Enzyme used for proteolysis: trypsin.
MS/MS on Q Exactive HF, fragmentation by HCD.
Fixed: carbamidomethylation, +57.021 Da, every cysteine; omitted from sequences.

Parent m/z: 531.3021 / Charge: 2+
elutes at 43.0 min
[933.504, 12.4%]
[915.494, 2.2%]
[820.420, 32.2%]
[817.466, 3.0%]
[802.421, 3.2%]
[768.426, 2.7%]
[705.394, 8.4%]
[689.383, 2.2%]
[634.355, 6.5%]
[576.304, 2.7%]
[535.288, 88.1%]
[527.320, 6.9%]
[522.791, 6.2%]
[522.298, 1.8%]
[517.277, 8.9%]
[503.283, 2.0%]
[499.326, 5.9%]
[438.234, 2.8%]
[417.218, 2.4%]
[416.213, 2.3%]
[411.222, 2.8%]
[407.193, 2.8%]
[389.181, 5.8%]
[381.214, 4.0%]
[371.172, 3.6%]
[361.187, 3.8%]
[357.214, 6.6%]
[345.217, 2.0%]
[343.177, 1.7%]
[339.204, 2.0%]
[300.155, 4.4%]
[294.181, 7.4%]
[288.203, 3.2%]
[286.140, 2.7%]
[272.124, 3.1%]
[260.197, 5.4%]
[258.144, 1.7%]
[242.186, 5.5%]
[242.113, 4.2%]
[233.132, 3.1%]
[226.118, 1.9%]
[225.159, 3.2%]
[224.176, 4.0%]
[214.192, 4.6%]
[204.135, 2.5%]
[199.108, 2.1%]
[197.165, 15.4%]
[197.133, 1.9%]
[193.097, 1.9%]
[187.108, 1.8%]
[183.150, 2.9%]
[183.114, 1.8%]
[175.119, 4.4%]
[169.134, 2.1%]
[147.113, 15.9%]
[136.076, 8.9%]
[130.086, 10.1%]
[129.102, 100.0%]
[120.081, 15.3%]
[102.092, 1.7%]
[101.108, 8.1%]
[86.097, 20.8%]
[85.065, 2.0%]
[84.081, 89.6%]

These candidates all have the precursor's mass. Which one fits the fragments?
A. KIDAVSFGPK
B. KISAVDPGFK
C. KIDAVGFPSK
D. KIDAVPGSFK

D, sequence KIDAVPGSFK.

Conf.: 0.99
Fragment annotation: 84.081 is imm K-NH3 | 86.097 is imm L/I | 101.108 is a1 | 120.081 is imm F | 129.102 is y1-H2O | 130.086 is y1-NH3 | 147.113 is y1 | 214.192 is a2 | 224.176 is b2-H2O | 225.159 is b2-NH3 | 242.113 is internal-PGS | 242.186 is b2 | 286.140 is internal-DAV | 294.181 is y2 | 300.155 is internal-IDA | 339.204 is b3-H2O | 357.214 is b3 | 381.214 is y3 | 389.181 is internal-PGSF | 411.222 is b4-NH3 | 438.234 is y4 | 499.326 is a5 | 517.277 is y5-H2O | 522.298 is prec-H2O^2+ | 522.791 is prec-NH3^2+ | 527.320 is b5 | 535.288 is y5 | 634.355 is y6 | 705.394 is y7 | 768.426 is b8 | 820.420 is y8 | 915.494 is b9 | 933.504 is y9